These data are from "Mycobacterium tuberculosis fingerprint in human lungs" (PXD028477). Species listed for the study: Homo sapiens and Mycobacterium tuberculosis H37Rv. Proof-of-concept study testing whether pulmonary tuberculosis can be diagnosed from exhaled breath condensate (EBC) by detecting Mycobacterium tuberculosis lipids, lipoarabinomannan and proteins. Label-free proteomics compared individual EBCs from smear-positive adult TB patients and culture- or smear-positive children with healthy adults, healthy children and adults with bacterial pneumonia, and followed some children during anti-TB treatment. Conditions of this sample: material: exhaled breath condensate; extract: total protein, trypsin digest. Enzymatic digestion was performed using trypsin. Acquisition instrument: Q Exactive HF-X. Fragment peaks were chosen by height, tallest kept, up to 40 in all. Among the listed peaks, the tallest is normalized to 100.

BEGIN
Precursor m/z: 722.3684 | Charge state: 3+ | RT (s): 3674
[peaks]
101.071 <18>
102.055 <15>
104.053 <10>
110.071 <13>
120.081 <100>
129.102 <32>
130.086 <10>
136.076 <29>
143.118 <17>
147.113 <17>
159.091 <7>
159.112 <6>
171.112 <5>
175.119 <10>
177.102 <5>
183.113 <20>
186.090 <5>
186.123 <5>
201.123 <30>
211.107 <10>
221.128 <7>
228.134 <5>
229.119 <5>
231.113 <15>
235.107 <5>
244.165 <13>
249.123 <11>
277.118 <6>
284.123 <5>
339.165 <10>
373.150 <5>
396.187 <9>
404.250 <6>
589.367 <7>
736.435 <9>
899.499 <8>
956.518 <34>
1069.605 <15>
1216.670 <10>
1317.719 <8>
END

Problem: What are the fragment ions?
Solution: 101.071 (imm(Q)); 102.055 (a1); 120.081 (imm(F)); 129.102 (y1-H2O); 130.086 (y1-NH3); 136.076 (imm(Y)); 143.118 (internal-LG-CO); 147.113 (y1); 159.112 (y3++); 171.112 (internal-LG); 201.123 (a2); 211.107 (b2-H2O); 221.128 (internal-TF-CO); 228.134 (internal-VQ); 229.119 (b2); 231.113 (internal-TF-H2O); 249.123 (internal-TF); 277.118 (internal-FE); 339.165 (b3-H2O); 396.187 (b4-H2O); 404.250 (y4); 589.367 (y5); 736.435 (y6); 899.499 (y7); 956.518 (y8); 1069.605 (y9); 1216.670 (y10); 1317.719 (y11)

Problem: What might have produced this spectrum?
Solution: EVQGFESATFLGYFK(cam)SGLK - 90%

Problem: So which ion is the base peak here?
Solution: m/z 120.081: imm(F), the immonium ion of phenylalanine.

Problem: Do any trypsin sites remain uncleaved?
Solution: Zero missed sites.

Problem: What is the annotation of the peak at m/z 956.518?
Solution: The ion at m/z 956.518 is y8, corresponding to the last 8 residues (GYFKSGLK), charge 1+.